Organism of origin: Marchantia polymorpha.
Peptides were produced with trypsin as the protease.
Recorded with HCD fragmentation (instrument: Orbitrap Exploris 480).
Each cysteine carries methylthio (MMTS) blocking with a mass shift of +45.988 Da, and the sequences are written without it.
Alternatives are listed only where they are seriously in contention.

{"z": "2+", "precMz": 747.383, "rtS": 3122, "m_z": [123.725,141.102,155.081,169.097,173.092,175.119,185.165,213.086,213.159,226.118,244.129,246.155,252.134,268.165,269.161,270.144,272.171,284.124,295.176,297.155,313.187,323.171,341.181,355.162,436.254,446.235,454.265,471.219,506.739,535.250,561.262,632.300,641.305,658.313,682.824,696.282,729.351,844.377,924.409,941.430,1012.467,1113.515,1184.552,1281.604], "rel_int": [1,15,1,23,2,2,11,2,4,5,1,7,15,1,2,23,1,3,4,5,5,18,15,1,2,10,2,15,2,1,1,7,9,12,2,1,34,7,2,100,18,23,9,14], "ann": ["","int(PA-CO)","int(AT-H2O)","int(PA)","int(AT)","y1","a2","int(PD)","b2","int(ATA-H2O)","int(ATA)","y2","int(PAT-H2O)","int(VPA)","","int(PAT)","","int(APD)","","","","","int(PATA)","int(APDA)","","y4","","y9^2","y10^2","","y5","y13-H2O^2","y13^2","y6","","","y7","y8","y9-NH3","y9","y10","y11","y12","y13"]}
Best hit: LVPATAPDAPDAEAR
Estimated confidence: near certain, 99%
Modified residues: none
Intensity explained: 90%
Protein: Uncharacterized protein (Mp_7g08290, A0AAF6BXD1)
Protein positions: 525-539
Measured neutral mass: 1492.751 Da